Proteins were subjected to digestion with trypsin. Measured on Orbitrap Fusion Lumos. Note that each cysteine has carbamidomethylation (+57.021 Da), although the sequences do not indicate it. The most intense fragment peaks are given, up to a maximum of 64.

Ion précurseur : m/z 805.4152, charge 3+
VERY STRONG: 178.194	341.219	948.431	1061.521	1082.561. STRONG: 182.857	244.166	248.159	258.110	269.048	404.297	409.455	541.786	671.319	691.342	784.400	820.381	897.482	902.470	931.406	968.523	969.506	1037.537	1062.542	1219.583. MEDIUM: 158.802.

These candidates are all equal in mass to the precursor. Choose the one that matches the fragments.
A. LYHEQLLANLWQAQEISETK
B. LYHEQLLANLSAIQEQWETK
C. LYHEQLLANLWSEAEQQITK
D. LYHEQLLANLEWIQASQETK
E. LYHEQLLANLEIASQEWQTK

It's B: LYHEQLLANLSAIQEQWETK. Count of matched b and y ions: 8 for A, 12 for B, 8 for C, 8 for D and 9 for E.

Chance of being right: 99%
Fragment annotation: 248.159 -> y2 | 691.342 -> y5 | 820.381 -> y6 | 948.431 -> y7 | 1061.521 -> y8 | 1219.583 -> y10 | 671.319 -> b5 | 784.400 -> b6 | 897.482 -> b7 | 968.523 -> b8 | 1082.561 -> b9 | 541.786 -> b9^2 | 931.406 -> y7-NH3 | 258.110 -> internal EQ